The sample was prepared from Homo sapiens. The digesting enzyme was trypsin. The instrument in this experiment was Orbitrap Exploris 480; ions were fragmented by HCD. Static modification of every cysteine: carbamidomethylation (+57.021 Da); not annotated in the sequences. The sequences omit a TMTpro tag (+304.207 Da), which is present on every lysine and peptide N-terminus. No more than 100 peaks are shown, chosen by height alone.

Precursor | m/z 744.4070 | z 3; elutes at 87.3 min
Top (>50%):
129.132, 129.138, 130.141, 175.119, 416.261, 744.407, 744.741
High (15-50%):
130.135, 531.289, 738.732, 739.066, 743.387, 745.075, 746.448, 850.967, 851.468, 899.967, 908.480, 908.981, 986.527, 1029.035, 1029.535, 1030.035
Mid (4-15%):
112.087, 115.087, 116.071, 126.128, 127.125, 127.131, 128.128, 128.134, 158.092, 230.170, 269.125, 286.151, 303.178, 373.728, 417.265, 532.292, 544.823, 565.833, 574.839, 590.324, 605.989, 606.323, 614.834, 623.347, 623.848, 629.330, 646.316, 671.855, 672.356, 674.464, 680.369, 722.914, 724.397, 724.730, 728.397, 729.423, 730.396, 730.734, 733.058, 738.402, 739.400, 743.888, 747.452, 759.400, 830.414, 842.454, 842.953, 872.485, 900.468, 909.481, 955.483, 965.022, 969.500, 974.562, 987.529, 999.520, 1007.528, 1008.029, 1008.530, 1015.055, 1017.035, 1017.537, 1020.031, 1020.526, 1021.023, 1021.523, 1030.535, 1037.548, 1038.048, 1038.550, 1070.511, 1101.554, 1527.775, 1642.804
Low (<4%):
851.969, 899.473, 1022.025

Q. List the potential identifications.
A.
1) ARVDVERDNLLDDLQR [high]

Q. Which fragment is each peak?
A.
175.119 → y1
303.178 → y2
416.261 → y3
531.289 → y4
646.316 → y5
759.400 → y6
872.485 → y7
986.527 → y8
1101.554 → y9
629.330 → y10^2
746.448 → b4
373.728 → b4^2
974.562 → b6
565.833 → b7^2
623.347 → b8^2
680.369 → b9^2
850.967 → b12^2
908.480 → b13^2
965.022 → b14^2
158.092 → y1-NH3
286.151 → y2-NH3
969.500 → y8-NH3
729.423 → b4-NH3
614.834 → b8-NH3^2
671.855 → b9-NH3^2
728.397 → b10-NH3^2
842.454 → b12-NH3^2
899.473 → b13-H2O^2
899.967 → b13-NH3^2
738.402 → prec-H2O^3
738.732 → prec-NH3^3
744.407 → prec^3
112.087 → immonium R-NH3
126.128 → reporter
127.125 → reporter
127.131 → reporter
128.128 → reporter
128.134 → reporter
129.132 → reporter
129.138 → reporter
130.135 → reporter
130.141 → reporter
417.265 → y3+i
532.292 → y4+i
623.848 → b8^2+i
672.356 → b9-NH3^2+i
739.066 → prec-NH3^3+i
739.400 → prec-NH3^3+2i
744.741 → prec^3+i
745.075 → prec^3+2i
747.452 → b4+i
842.953 → b12-NH3^2+i
851.468 → b12^2+i
851.969 → b12^2+2i
900.468 → b13-NH3^2+i
908.981 → b13^2+i
909.481 → b13^2+2i
987.529 → y8+i

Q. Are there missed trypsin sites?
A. 2 missed, following R2 and R7.